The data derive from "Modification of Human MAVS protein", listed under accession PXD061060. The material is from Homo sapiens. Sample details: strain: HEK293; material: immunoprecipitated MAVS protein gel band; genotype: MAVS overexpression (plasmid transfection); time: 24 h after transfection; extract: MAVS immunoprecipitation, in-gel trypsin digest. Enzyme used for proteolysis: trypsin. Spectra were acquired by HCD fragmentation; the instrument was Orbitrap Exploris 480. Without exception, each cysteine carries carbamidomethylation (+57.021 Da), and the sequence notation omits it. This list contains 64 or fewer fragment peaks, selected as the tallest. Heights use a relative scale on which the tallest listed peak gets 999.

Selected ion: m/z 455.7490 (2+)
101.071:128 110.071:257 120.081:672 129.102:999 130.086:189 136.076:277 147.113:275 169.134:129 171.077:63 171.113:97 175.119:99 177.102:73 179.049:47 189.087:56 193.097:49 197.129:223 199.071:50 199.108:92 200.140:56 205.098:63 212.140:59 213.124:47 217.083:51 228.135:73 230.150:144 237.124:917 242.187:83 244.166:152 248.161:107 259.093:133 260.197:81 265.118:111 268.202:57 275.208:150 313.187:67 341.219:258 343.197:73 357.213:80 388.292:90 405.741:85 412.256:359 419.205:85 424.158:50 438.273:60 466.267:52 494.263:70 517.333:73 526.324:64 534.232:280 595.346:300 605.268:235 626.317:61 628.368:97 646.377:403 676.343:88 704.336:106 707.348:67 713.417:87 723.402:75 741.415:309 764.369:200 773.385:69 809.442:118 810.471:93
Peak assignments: y1+ +K at 147.113; y2+ +L at 260.197; y3+ +K at 388.292; y4+ +E at 517.333; y5+ +E at 646.377; y6+ +Y at 809.442; b2+ +TY at 265.118; y1-H2O+ at 129.102; y1-NH3+ at 130.086; y2-H2O+ at 242.187; y5-H2O+ at 628.368; a2+ at 237.124; imm. Y at 136.076
Likeliest peptide: TYEEKLK
Chance of being right: 0.99
Mods: none
Molecular formula: C41H67N9O14
Theoretical neutral mass: 909.4807 Da
Error: +3.0 ppm
Backbone bonds with an ion: 6 of 6
Taxon: Homo sapiens
Observed mass: 909.483 Da
Termini: one end was not made by the enzyme